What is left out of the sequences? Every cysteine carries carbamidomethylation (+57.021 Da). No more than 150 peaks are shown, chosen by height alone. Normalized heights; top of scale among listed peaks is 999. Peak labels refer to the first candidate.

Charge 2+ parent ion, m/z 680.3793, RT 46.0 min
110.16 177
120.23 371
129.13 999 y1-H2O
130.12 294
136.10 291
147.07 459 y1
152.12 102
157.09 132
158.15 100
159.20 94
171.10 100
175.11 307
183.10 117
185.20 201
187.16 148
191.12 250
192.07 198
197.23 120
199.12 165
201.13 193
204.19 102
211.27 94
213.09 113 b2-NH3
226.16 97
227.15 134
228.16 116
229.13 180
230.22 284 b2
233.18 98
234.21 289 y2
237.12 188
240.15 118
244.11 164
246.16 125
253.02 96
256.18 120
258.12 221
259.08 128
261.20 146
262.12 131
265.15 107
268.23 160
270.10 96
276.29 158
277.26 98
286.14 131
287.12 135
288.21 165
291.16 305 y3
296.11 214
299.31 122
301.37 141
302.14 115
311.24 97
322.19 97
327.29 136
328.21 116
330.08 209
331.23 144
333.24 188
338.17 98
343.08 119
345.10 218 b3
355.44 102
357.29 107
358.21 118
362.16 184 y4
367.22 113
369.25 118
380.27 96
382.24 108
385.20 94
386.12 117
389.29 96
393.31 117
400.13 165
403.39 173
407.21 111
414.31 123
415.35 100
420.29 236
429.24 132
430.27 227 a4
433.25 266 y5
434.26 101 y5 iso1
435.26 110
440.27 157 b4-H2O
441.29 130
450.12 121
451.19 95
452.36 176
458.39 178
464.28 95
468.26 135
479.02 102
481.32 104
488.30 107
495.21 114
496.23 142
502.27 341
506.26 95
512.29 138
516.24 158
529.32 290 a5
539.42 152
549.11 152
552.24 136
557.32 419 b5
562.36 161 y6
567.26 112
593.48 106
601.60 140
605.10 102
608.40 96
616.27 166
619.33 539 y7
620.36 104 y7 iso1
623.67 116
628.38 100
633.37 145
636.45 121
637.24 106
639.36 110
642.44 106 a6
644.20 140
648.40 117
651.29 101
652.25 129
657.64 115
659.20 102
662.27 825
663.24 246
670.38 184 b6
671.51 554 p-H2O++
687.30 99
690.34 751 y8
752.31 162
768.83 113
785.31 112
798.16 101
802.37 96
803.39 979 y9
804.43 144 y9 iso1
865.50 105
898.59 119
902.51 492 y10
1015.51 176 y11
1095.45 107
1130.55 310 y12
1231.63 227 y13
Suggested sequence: KTDLVIAGEAAGSK - very strong
Modifications: none; Monoisotopic mass: 1358.7405 Da; Share of listed intensity explained: 34%; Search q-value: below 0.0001; Order not fixed by the main ion series: none

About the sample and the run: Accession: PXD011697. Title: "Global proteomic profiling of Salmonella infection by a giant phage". The specimen is from Salmonella phage SPN3US. Recorded for this sample: material: cells; medium: M9CA medium with glucose. Proteins were digested with trypsin. Recorded on Orbitrap Fusion Lumos. Expect fragment mass errors of up to 0.5 m/z.